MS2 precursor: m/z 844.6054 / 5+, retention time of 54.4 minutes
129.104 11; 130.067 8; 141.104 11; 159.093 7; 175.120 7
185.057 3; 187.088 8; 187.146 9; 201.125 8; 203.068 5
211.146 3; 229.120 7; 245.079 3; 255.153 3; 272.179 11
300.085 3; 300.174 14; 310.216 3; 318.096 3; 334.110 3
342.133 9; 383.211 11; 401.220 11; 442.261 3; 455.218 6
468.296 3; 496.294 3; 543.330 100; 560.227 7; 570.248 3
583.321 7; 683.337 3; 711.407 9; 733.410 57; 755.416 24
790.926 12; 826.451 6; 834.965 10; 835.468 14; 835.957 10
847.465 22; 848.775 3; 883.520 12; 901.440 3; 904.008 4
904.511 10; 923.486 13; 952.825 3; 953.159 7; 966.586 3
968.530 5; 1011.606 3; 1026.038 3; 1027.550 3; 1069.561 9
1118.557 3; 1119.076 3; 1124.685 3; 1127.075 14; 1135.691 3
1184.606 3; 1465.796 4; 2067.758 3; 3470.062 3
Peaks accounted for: {"immonium W": 159.093, "y1": 175.120, "int(DS-H2O)": 185.057, "int(LS)": 201.125, "int(DS)": 203.068, "int(DL)": 229.120, "int(ED)": 245.079, "a2": 272.179, "int(DDS-H2O)": 300.085, "b2": 300.174, "int(DDS)": 318.096, "int(DPE)": 342.133, "b3-H2O": 383.211, "b3": 401.220, "y8²⁺": 442.261, "int(LDPE)": 455.218, "b4-H2O": 496.294, "y5": 543.330, "b5-H2O": 583.321, "int(PEDLKK)": 711.407, "y13²⁺": 733.410, "y7": 755.416, "y14²⁺": 790.926, "y15²⁺": 847.465, "b8": 901.440, "y16²⁺": 904.008, "y17²⁺": 968.530, "y9": 1011.606, "y18²⁺": 1026.038, "y19²⁺": 1069.561, "y20-NH3²⁺": 1118.557, "y10": 1124.685, "y20²⁺": 1127.075, "y13": 1465.796}
Best candidate: LWTLSANDMEDDSM(ox)DLIDSDELLDPEDLKKPDPASLR [about even, 45%]; alternatively LWTLSANDM(ox)EDDSMDLIDSDELLDPEDLKKPDPASLR [about even, 45%]
Positional isomers that this scan does not fully resolve.
Source protein: Anamorsin (CIAPIN1, Q6FI81)
Protein's organism: Homo sapiens
Observed mass: 4217.991 Da

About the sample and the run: The sample analysed here came from Homo sapiens. Enzyme: trypsin. Peptides were fragmented with HCD.